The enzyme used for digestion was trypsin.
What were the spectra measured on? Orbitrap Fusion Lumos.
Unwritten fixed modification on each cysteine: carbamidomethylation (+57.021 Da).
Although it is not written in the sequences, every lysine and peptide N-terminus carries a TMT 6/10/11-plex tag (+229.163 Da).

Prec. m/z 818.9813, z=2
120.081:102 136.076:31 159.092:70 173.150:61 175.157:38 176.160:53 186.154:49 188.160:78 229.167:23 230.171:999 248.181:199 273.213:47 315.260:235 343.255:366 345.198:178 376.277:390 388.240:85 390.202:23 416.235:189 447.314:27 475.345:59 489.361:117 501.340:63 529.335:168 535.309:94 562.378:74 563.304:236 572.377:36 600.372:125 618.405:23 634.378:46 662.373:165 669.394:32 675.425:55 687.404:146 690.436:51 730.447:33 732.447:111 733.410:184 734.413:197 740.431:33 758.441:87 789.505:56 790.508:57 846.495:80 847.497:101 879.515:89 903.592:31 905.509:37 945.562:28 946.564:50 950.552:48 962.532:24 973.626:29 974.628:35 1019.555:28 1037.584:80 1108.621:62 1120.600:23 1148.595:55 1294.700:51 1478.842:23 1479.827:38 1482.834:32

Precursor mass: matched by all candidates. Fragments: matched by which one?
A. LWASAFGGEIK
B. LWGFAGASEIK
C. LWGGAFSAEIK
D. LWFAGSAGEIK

LWASAFGGEIK, candidate A.

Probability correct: 0.99
Ions assigned:
230.171,tag ion
376.277,y1
343.255,b1
315.260,a1
529.335,b2
687.404,b4
600.372,b3
489.361,y2
732.447,y5
120.081,F immonium
879.515,y6
758.441,b5
1037.584,y8
159.092,W immonium
501.340,a2
1108.621,y9
1148.595,b9
675.425,y4
1294.700,y10
950.552,y7
905.509,b6
572.377,a3
740.431,b5-H2O
730.447,a5
669.394,b4-H2O
1019.555,b8
962.532,b7
1120.600,a9
618.405,y3
Further peaks fit a co-eluting peptide: DAFVAIVQSVK (2+), giving b2 416.235, y2 475.345, y3 562.378, b3 563.304, b4 662.373, y4 690.436, b5 733.410, y5 789.505, b6 846.495, b7 945.562, y7 973.626